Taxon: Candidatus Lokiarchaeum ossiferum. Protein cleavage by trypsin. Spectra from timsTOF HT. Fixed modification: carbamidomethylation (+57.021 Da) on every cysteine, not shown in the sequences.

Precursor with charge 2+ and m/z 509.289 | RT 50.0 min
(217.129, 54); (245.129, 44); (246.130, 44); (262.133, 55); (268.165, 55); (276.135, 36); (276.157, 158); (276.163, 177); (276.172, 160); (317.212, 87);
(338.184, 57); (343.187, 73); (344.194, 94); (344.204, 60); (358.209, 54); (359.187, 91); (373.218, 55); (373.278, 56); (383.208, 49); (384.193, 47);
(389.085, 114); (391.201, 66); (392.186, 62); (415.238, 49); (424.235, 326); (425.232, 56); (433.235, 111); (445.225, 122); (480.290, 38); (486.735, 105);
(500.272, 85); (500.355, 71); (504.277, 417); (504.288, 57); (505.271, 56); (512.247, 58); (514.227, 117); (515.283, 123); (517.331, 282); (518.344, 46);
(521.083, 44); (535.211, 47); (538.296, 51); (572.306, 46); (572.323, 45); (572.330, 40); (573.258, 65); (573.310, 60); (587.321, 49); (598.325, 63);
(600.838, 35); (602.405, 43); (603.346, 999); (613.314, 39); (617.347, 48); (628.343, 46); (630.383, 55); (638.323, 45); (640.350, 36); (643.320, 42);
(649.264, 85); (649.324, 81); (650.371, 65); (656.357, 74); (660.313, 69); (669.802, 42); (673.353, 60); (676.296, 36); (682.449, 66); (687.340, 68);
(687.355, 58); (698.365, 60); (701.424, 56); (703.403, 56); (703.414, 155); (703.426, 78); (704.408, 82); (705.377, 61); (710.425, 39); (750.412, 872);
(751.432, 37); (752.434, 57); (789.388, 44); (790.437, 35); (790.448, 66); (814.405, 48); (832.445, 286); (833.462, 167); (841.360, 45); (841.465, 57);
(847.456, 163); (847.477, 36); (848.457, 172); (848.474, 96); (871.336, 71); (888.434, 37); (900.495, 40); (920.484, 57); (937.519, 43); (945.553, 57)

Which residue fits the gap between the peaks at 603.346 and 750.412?
The gap equals 147.066 and corresponds to phenylalanine (F), which has a residue mass of 147.068.

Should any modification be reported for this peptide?
Modifications to report: none.

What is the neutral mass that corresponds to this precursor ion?
Multiplying (m/z − 1.00728) by 2 gives a neutral mass of 1016.563 Da.

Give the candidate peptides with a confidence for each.
GLPFVLDTR
Probability correct: 99%
Close rivals: -

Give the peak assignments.
268.165 b3
276.163 y2
344.194 PFV internal
391.201 y3
415.238 b4
424.235 y7²⁺
504.277 y4
572.306 PFVLD internal
603.346 y5
673.353 PFVLDT internal
750.412 y6
847.477 y7

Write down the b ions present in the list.
b3 and b4.